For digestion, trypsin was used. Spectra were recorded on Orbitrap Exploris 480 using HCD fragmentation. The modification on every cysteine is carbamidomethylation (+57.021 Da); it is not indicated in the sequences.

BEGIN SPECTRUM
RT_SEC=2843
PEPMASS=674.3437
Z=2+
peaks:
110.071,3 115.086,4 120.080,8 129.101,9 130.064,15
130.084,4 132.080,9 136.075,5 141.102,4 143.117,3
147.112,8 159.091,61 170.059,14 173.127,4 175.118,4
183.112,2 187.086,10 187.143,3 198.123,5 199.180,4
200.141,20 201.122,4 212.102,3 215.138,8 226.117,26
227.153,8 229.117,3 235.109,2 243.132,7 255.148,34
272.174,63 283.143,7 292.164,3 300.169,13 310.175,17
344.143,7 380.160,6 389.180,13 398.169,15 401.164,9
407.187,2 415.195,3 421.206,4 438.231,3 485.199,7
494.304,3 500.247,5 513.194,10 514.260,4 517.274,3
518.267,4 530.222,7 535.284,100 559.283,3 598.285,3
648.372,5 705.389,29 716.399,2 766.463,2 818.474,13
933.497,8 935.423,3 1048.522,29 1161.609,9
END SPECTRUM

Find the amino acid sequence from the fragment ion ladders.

Precursor m/z 674.3437 at 2+ works out to 1346.673 Da neutral mass.

From a start of water plus a proton (19.018), the y ions read from the C-terminal end:
y1 147.112: +128.094 = K
y2 310.175: +163.063 = Y
y3 438.231: +128.056 = Q
y4 535.284: +97.053 = P
y5 648.372: +113.088 = L/I
y6 705.389: +57.017 = G
y7 818.474: +113.085 = L/I
y8 933.497: +115.023 = D
y9 1048.522: +115.025 = D
y10 1161.609: +113.087 = L/I
From the last y ion up to MH+: 186.07 = W

b series, N-terminal residue first, counted from a proton (1.007):
b2 300.169: +299.162 = a gap, perhaps L/I + W
b3 415.195: +115.026 = D
b4 530.222: +115.027 = D

The match is the peptide WLDDIGLPQYK. Its calculated mass is 1346.687 Da. These steps cannot tell L from I.

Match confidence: 99%
Fragment ions: y1-H2O (129.10), y1-NH3 (130.08), imm Y (136.08), y1 (147.11), imm W (159.09), internal PQ-CO (198.12), internal LD-CO (201.12), internal PQ (226.12), internal LD (229.12), a2 (272.17), y2-H2O (292.16), b2 (300.17), y2 (310.18), internal LDD (344.14), internal PQY (389.18), internal DDIG (401.16), b3 (415.20), y3-NH3 (421.21), y3 (438.23), y4-H2O (517.27), b4 (530.22), y4 (535.28), y5 (648.37), y6 (705.39), y7 (818.47), y8 (933.50), y9 (1048.52), y10 (1161.61)